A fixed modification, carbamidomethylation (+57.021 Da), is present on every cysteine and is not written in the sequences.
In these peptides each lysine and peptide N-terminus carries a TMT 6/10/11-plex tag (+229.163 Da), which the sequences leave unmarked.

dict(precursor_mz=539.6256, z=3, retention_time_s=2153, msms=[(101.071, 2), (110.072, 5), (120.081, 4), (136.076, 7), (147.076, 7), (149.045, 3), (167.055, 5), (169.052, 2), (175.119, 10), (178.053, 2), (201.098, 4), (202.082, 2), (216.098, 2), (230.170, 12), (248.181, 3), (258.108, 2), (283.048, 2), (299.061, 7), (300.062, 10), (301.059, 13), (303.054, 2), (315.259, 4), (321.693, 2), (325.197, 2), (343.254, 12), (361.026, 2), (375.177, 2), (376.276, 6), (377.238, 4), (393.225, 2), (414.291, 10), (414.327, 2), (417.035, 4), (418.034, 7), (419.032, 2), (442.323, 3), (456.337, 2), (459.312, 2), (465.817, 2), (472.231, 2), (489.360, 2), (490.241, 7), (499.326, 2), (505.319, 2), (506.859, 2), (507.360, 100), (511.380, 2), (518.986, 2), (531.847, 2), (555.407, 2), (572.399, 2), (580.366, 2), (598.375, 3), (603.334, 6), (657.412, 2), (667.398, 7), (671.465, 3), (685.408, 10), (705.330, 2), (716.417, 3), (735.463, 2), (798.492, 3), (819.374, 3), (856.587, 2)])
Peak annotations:
175.119 → y_1+ +R
490.241 → y_3+ +PW[Dioxidation]
705.330 → y_5+ +SQ
819.374 → y_6+ +N
343.254 → b_1+ +L
414.291 → b_2+ +A
598.375 → b_4+ +PS
685.408 → b_5+ +S
798.492 → b_6+ +L
375.177 → y_2-H2O+
472.231 → y_3-H2O+
580.366 → b_4-H2O+
667.398 → b_5-H2O+
315.259 → a_1+
657.412 → a_5+
101.071 → Imm-Q
230.170 → intact tag
Best match: LAPSSLNSQPW[Dioxidation]R (confidence 0.90)
Mods: dioxidation on W11
Elemental formula: C68[13C]4H114N19[15N]O22
Monoisotopic mass: 1615.8521 Da
Precursor error: +1.8 ppm
Explained intensity: 27%
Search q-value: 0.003
From protein: Nitroreductase domain-containing protein (DQK91_16410, A0A6P1ZDI9)
Location: 40-51

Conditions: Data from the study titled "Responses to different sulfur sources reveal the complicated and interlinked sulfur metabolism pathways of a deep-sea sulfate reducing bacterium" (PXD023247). Taxonomy: Oceanidesulfovibrio marinus. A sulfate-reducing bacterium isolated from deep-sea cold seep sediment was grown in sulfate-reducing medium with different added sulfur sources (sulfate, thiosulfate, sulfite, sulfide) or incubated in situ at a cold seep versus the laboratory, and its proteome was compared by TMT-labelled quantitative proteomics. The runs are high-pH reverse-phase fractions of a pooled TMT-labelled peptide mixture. Recorded for this sample: run type: fraction series; strain: CS1; material: cells. The digestion used trypsin. Data were collected with HCD fragmentation on Q Exactive Plus.